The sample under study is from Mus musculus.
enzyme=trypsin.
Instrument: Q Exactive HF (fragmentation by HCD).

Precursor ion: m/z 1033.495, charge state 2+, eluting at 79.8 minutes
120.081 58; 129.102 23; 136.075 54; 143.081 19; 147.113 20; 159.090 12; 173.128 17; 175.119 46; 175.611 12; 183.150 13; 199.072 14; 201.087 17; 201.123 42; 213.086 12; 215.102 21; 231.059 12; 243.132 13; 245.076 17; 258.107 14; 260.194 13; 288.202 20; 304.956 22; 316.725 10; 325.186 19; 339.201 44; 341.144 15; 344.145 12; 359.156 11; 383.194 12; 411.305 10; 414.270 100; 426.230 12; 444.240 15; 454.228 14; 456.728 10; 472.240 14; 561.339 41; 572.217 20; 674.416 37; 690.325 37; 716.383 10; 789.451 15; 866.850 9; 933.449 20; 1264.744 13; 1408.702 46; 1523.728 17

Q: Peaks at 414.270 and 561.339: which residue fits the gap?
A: The match is phenylalanine (F): gap 147.069, residue mass 147.068.

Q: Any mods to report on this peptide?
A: Yes, the peptide carries deamidation on N13.

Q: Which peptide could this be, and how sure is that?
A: AAESLADPTEYEN(+0.98)LFPGLK
Chance of being right: 0.99
Competing matches: none

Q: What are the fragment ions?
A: 147.113 (y1 +K); 260.194 (y2 +L); 414.270 (y4 +PG); 561.339 (y5 +F); 674.416 (y6 +L); 789.451 (y7 +N(+0.98)); 1408.702 (y12); 1523.728 (y13 +D); 143.081 (b2 +AA); 359.156 (b4 +ES); 472.240 (b5 +L); 129.102 (y1-H2O); 341.144 (b4-H2O); 454.228 (b5-H2O); 173.128 (int SL-CO); 201.087 (int AE); 201.123 (int SL); 213.086 (int DP); 245.076 (int EN(+0.98)); 120.081 (imm. F); 136.075 (imm. Y)

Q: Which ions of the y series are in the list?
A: y1, y2, y4, y5, y6, y7, y12 and y13.